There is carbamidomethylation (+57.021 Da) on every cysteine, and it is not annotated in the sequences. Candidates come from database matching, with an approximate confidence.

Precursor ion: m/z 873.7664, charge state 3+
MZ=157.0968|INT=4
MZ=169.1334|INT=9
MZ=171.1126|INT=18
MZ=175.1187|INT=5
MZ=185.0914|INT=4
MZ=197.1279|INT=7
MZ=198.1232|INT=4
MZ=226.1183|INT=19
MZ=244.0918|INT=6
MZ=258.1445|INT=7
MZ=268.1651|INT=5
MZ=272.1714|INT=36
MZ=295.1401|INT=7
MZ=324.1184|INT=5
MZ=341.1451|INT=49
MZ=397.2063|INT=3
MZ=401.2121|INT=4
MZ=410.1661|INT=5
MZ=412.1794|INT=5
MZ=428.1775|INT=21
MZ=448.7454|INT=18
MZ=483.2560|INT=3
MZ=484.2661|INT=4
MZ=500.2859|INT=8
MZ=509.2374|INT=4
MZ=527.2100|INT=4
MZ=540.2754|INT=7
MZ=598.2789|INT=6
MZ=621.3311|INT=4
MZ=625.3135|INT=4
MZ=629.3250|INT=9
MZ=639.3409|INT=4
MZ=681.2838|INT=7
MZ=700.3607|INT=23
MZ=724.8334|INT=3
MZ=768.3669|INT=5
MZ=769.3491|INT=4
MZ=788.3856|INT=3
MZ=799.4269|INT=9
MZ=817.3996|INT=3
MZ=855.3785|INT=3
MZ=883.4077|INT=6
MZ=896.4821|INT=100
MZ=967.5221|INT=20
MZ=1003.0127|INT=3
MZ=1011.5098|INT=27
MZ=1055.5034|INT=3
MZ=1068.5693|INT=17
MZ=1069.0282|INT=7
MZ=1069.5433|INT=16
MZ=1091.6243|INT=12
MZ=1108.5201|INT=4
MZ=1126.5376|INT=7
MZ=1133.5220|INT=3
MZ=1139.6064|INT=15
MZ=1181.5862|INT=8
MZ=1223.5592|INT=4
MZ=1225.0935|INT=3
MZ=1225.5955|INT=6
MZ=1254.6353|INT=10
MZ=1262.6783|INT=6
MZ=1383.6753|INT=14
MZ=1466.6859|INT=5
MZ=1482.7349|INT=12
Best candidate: VASPQDPAGDAKVEDATAPVAEVEPR
Conf.: secure, 99%
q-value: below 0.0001; Organism: Ruegeria pomeroyi; Measured neutral mass: 2618.277 Da
What each peak is:
MZ=157.0968|INT=4 (internal-SP-CO)
MZ=169.1334|INT=9 (internal-PV-CO)
MZ=171.1126|INT=18 (b2)
MZ=175.1187|INT=5 (y1)
MZ=185.0914|INT=4 (internal-SP)
MZ=197.1279|INT=7 (internal-PV)
MZ=198.1232|INT=4 (internal-PQ-CO)
MZ=226.1183|INT=19 (internal-PQ)
MZ=244.0918|INT=6 (internal-QD)
MZ=258.1445|INT=7 (b3)
MZ=268.1651|INT=5 (internal-APV)
MZ=272.1714|INT=36 (y2)
MZ=295.1401|INT=7 (unassigned)
MZ=324.1184|INT=5 (unassigned)
MZ=341.1451|INT=49 (internal-PQD)
MZ=397.2063|INT=3 (internal-PVAE)
MZ=401.2121|INT=4 (y3)
MZ=410.1661|INT=5 (unassigned)
MZ=412.1794|INT=5 (internal-QDPA)
MZ=428.1775|INT=21 (internal-SPQD)
MZ=448.7454|INT=18 (y8^2)
MZ=483.2560|INT=3 (b5)
MZ=484.2661|INT=4 (y9^2)
MZ=500.2859|INT=8 (y4)
MZ=509.2374|INT=4 (internal-PQDPA)
MZ=527.2100|INT=4 (unassigned)
MZ=540.2754|INT=7 (internal-PAGDAK)
MZ=598.2789|INT=6 (b6)
MZ=621.3311|INT=4 (unassigned)
MZ=625.3135|INT=4 (unassigned)
MZ=629.3250|INT=9 (y5)
MZ=639.3409|INT=4 (unassigned)
MZ=681.2838|INT=7 (unassigned)
MZ=700.3607|INT=23 (y6)
MZ=724.8334|INT=3 (unassigned)
MZ=768.3669|INT=5 (unassigned)
MZ=769.3491|INT=4 (unassigned)
MZ=788.3856|INT=3 (unassigned)
MZ=799.4269|INT=9 (y7)
MZ=817.3996|INT=3 (unassigned)
MZ=855.3785|INT=3 (unassigned)
MZ=883.4077|INT=6 (unassigned)
MZ=896.4821|INT=100 (y8)
MZ=967.5221|INT=20 (y9)
MZ=1003.0127|INT=3 (unassigned)
MZ=1011.5098|INT=27 (y20^2)
MZ=1055.5034|INT=3 (unassigned)
MZ=1068.5693|INT=17 (y10)
MZ=1069.0282|INT=7 (y21^2)
MZ=1069.5433|INT=16 (unassigned)
MZ=1091.6243|INT=12 (unassigned)
MZ=1108.5201|INT=4 (unassigned)
MZ=1126.5376|INT=7 (unassigned)
MZ=1133.5220|INT=3 (unassigned)
MZ=1139.6064|INT=15 (y11)
MZ=1181.5862|INT=8 (y23^2)
MZ=1223.5592|INT=4 (unassigned)
MZ=1225.0935|INT=3 (y24^2)
MZ=1225.5955|INT=6 (y24^2+i)
MZ=1254.6353|INT=10 (y12)
MZ=1262.6783|INT=6 (unassigned)
MZ=1383.6753|INT=14 (y13)
MZ=1466.6859|INT=5 (unassigned)
MZ=1482.7349|INT=12 (y14)

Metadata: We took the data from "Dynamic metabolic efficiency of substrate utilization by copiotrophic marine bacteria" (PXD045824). The study covers Alteromonas macleodii and Ruegeria pomeroyi DSS-3. Sample details: strain: DSS-3; material: cells; medium: acetate. The digesting enzyme was trypsin. Data acquired on Orbitrap Fusion.